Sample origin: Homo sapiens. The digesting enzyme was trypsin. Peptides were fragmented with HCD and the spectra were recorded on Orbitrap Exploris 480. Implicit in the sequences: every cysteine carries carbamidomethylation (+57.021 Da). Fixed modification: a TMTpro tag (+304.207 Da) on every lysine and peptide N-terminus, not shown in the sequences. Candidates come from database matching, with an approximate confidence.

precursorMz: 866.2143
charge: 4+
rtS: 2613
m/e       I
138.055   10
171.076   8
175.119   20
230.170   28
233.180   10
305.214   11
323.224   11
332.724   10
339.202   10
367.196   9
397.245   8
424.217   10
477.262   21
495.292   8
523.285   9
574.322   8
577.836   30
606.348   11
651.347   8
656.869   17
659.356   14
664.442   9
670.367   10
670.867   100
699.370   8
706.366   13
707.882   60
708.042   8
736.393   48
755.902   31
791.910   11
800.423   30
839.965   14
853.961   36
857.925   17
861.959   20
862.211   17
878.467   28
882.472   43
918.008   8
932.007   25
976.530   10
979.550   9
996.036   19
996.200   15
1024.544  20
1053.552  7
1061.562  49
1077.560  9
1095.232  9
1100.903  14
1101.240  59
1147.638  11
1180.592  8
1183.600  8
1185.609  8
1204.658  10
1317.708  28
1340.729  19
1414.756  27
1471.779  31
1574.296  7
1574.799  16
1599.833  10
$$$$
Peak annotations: no assignments
Sequence: not identified
Precursor neutral mass: 3460.828 Da